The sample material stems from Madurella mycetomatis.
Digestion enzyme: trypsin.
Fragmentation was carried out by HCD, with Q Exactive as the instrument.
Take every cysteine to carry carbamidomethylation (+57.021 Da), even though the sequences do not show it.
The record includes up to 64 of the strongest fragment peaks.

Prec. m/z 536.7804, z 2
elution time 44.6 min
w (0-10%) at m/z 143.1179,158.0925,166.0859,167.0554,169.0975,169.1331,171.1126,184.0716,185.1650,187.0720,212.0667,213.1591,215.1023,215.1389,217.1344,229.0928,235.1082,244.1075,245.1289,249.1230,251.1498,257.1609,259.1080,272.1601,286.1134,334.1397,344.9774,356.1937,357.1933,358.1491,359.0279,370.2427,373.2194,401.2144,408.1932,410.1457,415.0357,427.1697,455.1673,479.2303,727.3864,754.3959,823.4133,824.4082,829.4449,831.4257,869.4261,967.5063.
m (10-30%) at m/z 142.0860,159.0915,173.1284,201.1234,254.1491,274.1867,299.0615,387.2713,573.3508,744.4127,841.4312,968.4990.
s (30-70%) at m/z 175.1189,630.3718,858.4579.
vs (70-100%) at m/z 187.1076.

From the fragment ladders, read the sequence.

A precursor at m/z 536.7804 with charge 2+ means a neutral mass of 1071.546 Da.

y series, read from the C-terminus, starting from water plus a proton (19.018):
y1 175.1189: +156.1011 = R
y2 274.1867: +99.0678 = V
y3 387.2713: +113.0846 = L/I
y4 573.3508: +186.0795 = W
y5 630.3718: +57.0210 = G
y6 744.4127: +114.0409 = N
y7 858.4579: +114.0452 = N
From the last y ion to the whole peptide (MH+): 214.10 = a mass that would fit D + V

From these steps alone: <gap 214.10>NNGWLVR. Leu and Ile weigh the same, so both are written L.

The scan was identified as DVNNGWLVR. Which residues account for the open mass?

DV weighs 214.095, for the gap of 214.10.
Whole peptide: calculated 1071.546 Da, measured 1071.546.

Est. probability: 99%
Assigned peaks: 187.1076 a2; 858.4579 y7; 175.1189 y1; 630.3718 y5; 274.1867 y2; 387.2713 y3; 841.4312 y7-NH3; 744.4127 y6; 573.3508 y4; 159.0915 W immonium; 229.0928 internal-NN; 286.1134 internal-NNG; 727.3864 y6-NH3; 185.1650 internal-LV-CO; 370.2427 y3-NH3; 215.1023 b2; 257.1609 y2-NH3; 358.1491 internal-NGW; 213.1591 internal-LV; 158.0925 y1-NH3; 357.1933 internal-GWL; 244.1075 internal-GW